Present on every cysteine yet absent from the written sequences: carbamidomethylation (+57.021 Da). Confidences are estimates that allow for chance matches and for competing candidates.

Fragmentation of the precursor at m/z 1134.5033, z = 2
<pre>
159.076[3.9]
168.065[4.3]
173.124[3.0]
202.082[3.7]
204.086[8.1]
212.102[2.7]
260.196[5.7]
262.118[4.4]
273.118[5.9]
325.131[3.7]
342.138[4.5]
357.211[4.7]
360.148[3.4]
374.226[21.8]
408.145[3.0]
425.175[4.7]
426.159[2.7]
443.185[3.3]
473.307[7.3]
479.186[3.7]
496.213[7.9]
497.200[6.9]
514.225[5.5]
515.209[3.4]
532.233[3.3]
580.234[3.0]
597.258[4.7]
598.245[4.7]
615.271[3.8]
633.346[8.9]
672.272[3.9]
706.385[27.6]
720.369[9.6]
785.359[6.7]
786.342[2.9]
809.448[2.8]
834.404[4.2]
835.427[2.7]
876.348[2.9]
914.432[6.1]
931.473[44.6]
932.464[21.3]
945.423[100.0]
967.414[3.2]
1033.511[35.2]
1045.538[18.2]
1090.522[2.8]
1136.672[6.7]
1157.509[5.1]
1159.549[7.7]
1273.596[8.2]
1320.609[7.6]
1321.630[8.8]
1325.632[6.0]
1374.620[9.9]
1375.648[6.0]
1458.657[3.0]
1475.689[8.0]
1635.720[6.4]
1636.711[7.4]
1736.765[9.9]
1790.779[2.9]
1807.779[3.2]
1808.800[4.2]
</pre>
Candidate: TGNSTATCTTNNNPNSCVNIK
Chance of being right: 0.99
Other contenders: none in contention
PTMs: only the fixed ones | Chemical formula: C87H146N30O37S2 | Calculated mass: 2266.9907 Da | Explained intensity: 36% | Backbone bonds with an ion: 16 of 20 | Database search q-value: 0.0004 | Species: Mus musculus | Observed mass: 2266.992 Da
Marked peaks:
  159.076 b2
  260.196 y2
  273.118 b3
  342.138 b4-18
  357.211 y3-17
  360.148 b4
  443.185 b5-18
  473.307 y4
  514.225 b6-18
  515.209 b6-17
  532.233 b6
  615.271 b7-18
  633.346 y5
  672.272 int PNSCVN
  720.369 y6
  834.404 y7
  876.348 b9-18
  914.432 y8-17
  931.473 y8
  1159.549 y10
  1273.596 y11
  1374.620 y12
  1458.657 y13-17
  1475.689 y13
  1635.720 y14
  1636.711 y14 13C
  1736.765 y15
  1790.779 y16-17
  1807.779 y16

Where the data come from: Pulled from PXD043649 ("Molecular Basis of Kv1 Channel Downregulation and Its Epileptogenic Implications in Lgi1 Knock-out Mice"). Sample origin: Mus musculus. Sample details: extract: anti-Kv1.2 immunoprecipitate (CHAPS-solubilised). Protein cleavage by trypsin. Spectra were acquired on Q Exactive.